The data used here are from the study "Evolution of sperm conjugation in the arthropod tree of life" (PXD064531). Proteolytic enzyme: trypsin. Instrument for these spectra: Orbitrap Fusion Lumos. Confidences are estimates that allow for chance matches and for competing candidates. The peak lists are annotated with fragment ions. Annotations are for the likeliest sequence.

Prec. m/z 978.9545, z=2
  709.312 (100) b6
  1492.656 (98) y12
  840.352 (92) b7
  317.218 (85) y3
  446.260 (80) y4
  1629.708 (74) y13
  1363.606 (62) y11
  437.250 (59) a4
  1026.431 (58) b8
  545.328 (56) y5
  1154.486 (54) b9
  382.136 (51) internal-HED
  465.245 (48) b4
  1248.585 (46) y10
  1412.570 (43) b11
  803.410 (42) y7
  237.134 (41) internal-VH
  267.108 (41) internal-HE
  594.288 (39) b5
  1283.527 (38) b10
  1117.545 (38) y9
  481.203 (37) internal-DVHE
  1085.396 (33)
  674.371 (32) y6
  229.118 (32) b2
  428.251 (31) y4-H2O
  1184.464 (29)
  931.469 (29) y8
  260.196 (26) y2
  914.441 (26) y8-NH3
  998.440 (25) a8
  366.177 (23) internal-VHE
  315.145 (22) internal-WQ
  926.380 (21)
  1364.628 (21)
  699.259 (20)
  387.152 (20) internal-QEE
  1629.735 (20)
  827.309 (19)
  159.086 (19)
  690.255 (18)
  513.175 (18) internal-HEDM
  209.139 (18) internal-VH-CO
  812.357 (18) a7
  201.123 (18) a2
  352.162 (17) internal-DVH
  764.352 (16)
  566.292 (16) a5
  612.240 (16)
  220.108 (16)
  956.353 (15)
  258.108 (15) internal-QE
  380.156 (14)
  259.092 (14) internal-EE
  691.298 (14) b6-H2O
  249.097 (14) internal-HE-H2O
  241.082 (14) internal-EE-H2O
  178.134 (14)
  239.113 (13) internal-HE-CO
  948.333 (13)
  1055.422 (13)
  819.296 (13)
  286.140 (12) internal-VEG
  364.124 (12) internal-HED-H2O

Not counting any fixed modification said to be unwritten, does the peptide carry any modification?
No.

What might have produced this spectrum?
LDVHEDMWQEEVEGLK, 0.99

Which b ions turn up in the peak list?
b2, b4, b5, b6, b7, b8, b9, b10 and b11.

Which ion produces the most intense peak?
It is b6 at m/z 709.312: the first 6 residues (LDVHED), charge 1+.